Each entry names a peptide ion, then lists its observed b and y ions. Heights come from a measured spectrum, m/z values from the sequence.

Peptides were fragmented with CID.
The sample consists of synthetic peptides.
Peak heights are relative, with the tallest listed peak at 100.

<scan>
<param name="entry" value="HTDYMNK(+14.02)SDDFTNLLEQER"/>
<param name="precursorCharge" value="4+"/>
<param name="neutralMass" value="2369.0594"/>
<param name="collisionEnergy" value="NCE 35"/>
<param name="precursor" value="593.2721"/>
<peak_mz>175.119 216.614 281.135 302.138 304.162 337.677 354.141 369.491 394.219 432.220 451.241 452.703 456.856 490.538 496.219 501.764 517.204 528.553 536.934 553.732 561.263 566.247 574.948 575.299 603.942 611.246 632.812 646.956 648.245 674.347 684.780 689.642 690.326 711.325 732.656 733.842 735.304 745.007 762.288 787.431 792.325 804.897 848.867 861.918 901.474 905.409 969.931</peak_mz>
<relInt>2 1 3 1 8 11 1 2 8 22 7 4 3 16 4 4 3 16 4 3 100 52 14 25 25 7 3 20 2 59 27 2 7 2 19 5 24 3 2 7 81 1 70 1 4 15 4</relInt>
<ann>"y1" "y3(2+)" "y4(2+)" "b7(3+)" "y2" "y5(2+)" "b3" "b9(3+)" "y6(2+)" "y3" "y7(2+)" "b7(2+)" "b11(3+)" "b12(3+)" "b8(2+)" "y8(2+)" "b4" "b13(3+)" "y13(3+)" "b9(2+)" "y4" "b14(3+)" "y14(3+)" "y9(2+)" "b15(3+)" "b10(2+)" "y10(2+)" "b16(3+)" "b5" "y5" "b11(2+)" "b17(3+)" "y11(2+)" "y17(3+)" "b18(3+)" "y12(2+)" "b12(2+)" "y18(3+)" "b6" "y6" "b13(2+)" "y13(2+)" "b14(2+)" "y14(2+)" "y7" "b15(2+)" "b16(2+)"</ann>
</scan>

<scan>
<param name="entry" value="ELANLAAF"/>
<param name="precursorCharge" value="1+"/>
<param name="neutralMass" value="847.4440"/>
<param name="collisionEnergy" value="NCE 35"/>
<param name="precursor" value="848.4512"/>
<peak_mz>314.171 421.245 428.214 535.287 541.298 606.325 612.335 683.372</peak_mz>
<relInt>2 7 7 12 41 7 90 100</relInt>
<ann>"b3" "y4" "b4" "y5" "b5" "y6" "b6" "b7"</ann>
</scan>

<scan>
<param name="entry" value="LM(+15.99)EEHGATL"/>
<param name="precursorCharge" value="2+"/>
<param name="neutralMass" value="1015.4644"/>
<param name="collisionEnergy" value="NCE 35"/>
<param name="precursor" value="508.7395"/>
<peak_mz>233.150 261.127 314.158 328.639 357.150 361.208 378.680 390.169 392.668 443.192 452.197 498.267 519.212 627.310 656.271 713.292 756.352 784.329 885.377 903.388</peak_mz>
<relInt>25 7 1 1 4 1 7 4 7 100 44 6 1 4 7 5 27 41 19 7</relInt>
<ann>"y2" "b2" "y6(2+)" "b5(2+)" "b6(2+)" "y4" "y7(2+)" "b3" "b7(2+)" "b8(2+)" "y8(2+)" "y5" "b4" "y6" "b5" "b6" "y7" "b7" "b8" "y8"</ann>
</scan>

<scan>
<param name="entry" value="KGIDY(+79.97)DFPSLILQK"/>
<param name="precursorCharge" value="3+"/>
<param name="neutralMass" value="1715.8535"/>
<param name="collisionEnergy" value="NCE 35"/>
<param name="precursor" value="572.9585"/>
<peak_mz>275.171 307.715 329.136 386.649 388.255 399.758 414.235 460.184 473.292 501.340 508.710 530.805 552.226 608.768 614.424 657.264 665.310 701.456 709.834 721.852 766.376 772.291 785.881 794.887 798.508 919.360 1103.444 1216.529</peak_mz>
<relInt>3 1 1 3 14 100 3 12 9 22 11 3 12 5 9 6 15 14 1 8 2 35 17 2 15 56 1 2</relInt>
<ann>"y2" "y5(2+)" "b5(2+)" "b6(2+)" "y3" "y7(2+)" "b4" "b7(2+)" "y8(2+)" "y4" "b8(2+)" "y9(2+)" "b9(2+)" "b10(2+)" "y5" "b5" "b11(2+)" "y6" "y11(2+)" "b12(2+)" "y12(2+)" "b6" "b13(2+)" "y13(2+)" "y7" "b7" "b9" "b10"</ann>
</scan>

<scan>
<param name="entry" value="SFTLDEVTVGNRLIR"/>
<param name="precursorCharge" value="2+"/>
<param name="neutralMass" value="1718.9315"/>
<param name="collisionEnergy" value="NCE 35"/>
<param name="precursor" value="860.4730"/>
<peak_mz>288.203 336.155 401.287 414.264 464.788 514.322 557.388 564.266 578.844 636.357 671.431 693.309 728.453 743.423 773.417 792.377 816.957 827.521 893.425 928.569 1027.637 1156.680 1271.707 1319.659 1432.743 1545.827</peak_mz>
<relInt>1 3 5 2 2 13 4 2 100 5 2 7 7 5 1 2 3 7 2 5 3 2 2 4 3 16</relInt>
<ann>"y2" "b3" "y3" "y7(2+)" "y8(2+)" "y9(2+)" "y4" "b5" "y10(2+)" "y11(2+)" "y5" "b6" "y6" "y13(2+)" "b14(2+)" "b7" "y14(2+)" "y7" "b8" "y8" "y9" "y10" "y11" "b12" "b13" "b14"</ann>
</scan>

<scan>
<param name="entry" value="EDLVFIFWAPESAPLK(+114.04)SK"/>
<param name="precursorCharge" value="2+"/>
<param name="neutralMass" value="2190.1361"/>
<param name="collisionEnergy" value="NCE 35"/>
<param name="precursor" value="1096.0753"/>
<peak_mz>358.161 457.229 476.283 589.367 604.298 686.420 717.382 757.457 794.430 844.489 864.450 917.499 973.531 1023.023 1050.530 1070.584 1121.567 1141.621 1327.700 1474.769 1505.731 1587.853 1734.921 1958.006</peak_mz>
<relInt>1 2 3 1 6 22 8 5 2 8 9 2 2 6 13 100 21 67 41 42 3 8 4 2</relInt>
<ann>"b3" "b4" "y3" "y4" "b5" "y5" "b6" "y6" "y13(2+)" "y7" "b7" "y15(2+)" "y8" "b17(2+)" "b8" "y9" "b9" "y10" "y11" "y12" "b13" "y13" "y14" "b16"</ann>
</scan>

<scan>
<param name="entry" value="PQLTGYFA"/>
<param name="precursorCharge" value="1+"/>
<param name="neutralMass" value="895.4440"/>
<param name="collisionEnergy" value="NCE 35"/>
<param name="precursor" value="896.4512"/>
<peak_mz>339.203 440.250 457.208 497.272 558.256 660.335 671.340 799.398 807.404</peak_mz>
<relInt>15 13 3 6 8 100 27 4 94</relInt>
<ann>"b3" "b4" "y4" "b5" "y5" "b6" "y6" "y7" "b7"</ann>
</scan>

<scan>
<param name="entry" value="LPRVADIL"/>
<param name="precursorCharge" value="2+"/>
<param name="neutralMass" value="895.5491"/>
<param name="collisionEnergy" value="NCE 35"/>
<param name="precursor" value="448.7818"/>
<peak_mz>132.102 245.186 326.692 360.213 367.245 383.235 392.240 431.250 466.314 530.318 537.351 652.378 686.420 765.462 783.472</peak_mz>
<relInt>12 12 19 4 5 55 9 7 3 1 10 55 3 100 5</relInt>
<ann>"y1" "y2" "b6(2+)" "y3" "b3" "b7(2+)" "y7(2+)" "y4" "b4" "y5" "b5" "b6" "y6" "b7" "y7"</ann>
</scan>

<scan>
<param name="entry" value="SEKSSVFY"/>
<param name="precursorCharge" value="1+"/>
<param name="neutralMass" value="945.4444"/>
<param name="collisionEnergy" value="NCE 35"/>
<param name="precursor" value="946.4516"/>
<peak_mz>329.150 345.177 432.209 519.241 602.282 618.309 730.377 765.378</peak_mz>
<relInt>2 4 8 8 1 100 28 83</relInt>
<ann>"y2" "b3" "b4" "b5" "y5" "b6" "y6" "b7"</ann>
</scan>